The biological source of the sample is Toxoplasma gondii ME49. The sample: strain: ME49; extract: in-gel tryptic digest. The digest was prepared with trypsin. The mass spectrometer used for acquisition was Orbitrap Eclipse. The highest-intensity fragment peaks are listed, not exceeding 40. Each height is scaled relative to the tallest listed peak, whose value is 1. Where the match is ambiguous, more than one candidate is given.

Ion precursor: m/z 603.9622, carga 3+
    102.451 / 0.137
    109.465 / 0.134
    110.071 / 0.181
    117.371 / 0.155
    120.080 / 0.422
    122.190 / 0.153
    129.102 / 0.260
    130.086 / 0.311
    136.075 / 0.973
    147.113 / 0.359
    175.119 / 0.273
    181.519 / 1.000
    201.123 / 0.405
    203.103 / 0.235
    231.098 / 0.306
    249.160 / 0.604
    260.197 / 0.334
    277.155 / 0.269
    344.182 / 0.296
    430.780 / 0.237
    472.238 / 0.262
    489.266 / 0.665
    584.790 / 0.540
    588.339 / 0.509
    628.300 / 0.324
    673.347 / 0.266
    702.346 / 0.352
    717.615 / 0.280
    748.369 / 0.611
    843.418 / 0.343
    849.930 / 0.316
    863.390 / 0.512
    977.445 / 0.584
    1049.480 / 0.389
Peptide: LYTELAAANDC(cam)VNDLK
Confidence: 99%
Calculated monoisotopic mass: 1808.8615 Da
Protein: Kinesin heavy chain, putative (TGME49_273560, A0A125YU28)
Location: 1351-1366
Organism: Toxoplasma gondii
Order taken from the database: L1-Y2, T3-A8, N13-D14
Peak identities: y1 at 147.113 | y2 at 260.197 | y4 at 489.266 | y5 at 588.339 | y6 at 748.369 | y7 at 863.390 | y8 at 977.445 | b2 at 277.155 | y1-H2O at 129.102 | y1-NH3 at 130.086 | y4-NH3 at 472.238 | b6-H2O at 673.347 | a2 at 249.160 | TE-CO internal at 203.103 | TE internal at 231.098 | TEL internal at 344.182 | Y immonium at 136.075